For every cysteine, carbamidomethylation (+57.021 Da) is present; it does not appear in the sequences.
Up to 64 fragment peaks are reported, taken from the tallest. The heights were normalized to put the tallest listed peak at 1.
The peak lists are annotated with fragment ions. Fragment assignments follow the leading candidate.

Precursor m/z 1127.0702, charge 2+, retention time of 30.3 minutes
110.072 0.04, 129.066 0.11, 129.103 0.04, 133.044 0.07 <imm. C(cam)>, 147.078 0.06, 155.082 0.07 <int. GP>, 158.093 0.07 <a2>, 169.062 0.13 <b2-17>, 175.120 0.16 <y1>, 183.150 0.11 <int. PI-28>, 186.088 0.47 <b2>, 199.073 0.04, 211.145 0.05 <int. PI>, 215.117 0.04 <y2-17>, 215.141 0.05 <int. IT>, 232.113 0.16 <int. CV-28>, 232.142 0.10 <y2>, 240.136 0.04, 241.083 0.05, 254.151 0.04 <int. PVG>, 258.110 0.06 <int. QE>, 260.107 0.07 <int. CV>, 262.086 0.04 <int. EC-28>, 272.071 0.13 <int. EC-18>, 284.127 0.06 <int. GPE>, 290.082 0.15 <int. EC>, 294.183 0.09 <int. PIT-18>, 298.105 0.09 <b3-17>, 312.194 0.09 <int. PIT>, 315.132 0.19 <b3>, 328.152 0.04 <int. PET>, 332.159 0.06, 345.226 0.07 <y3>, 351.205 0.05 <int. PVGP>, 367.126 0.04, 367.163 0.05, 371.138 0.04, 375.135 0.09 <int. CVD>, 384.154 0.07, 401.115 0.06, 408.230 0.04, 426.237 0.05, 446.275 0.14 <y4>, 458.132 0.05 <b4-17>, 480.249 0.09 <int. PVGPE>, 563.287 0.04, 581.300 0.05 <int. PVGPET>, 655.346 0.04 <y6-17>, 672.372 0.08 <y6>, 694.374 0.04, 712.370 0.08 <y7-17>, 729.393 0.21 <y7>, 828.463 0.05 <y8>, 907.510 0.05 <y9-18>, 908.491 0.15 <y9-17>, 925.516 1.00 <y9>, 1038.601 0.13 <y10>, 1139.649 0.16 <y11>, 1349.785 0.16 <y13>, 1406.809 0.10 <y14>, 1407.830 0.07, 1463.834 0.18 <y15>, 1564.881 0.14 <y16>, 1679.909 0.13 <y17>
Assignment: GQECVDTGGPITIPVGPETLGR
How sure: 99%
Formula: C95H157N27O34S
Calculated monoisotopic mass: 2252.1107 Da
Error: +6.7 ppm
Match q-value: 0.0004
Neutral mass: 2252.126 Da
Order not shown by the fragments: G1-Q2, C4-V5, P10-I11, P17-E18

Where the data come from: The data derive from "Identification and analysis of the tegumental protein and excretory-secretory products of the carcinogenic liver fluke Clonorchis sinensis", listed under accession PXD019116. The study covers Rattus norvegicus and Clonorchis sinensis. Recorded for this sample: time: adult stage. Proteins were subjected to digestion with trypsin. The experiment used LTQ Orbitrap Elite as its mass spectrometer.